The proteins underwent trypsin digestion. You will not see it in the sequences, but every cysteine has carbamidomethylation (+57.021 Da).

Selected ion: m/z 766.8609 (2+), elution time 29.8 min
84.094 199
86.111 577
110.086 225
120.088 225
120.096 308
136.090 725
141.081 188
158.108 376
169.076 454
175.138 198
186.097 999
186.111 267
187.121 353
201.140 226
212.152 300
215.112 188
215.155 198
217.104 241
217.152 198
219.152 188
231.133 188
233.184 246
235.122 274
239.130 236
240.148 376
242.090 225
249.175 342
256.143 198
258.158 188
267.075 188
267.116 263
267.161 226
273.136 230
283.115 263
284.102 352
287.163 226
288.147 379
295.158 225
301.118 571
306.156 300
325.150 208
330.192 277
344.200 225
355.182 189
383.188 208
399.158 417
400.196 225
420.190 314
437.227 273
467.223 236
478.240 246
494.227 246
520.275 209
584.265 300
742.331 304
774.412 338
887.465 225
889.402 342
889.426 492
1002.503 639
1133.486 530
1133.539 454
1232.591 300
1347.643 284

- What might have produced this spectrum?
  {"NADVMLFSAFFRD": "very high, 99%"}

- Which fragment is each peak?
  b(3) 301.118; VML internal 344.200; b(4) 400.196; y(3)-17 420.190; y(3) 437.227; y(4) 584.265; y(6) 742.331; y(7) 889.426; y(8) 1002.503; y(9) 1133.539; y(10) 1232.591; y(11) 1347.643

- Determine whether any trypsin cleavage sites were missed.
  missed=1; after R12.

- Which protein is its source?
  Oxidoreductase (B0X41_05715, A0AB36KED2, Helicobacter pylori), residues 398 to 410.

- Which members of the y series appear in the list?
  y3, y4, y6, y7, y8, y9, y10 and y11.

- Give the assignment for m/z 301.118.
  For m/z 301.118, the assignment is b(3): the first 3 residues (NAD), charge 1+.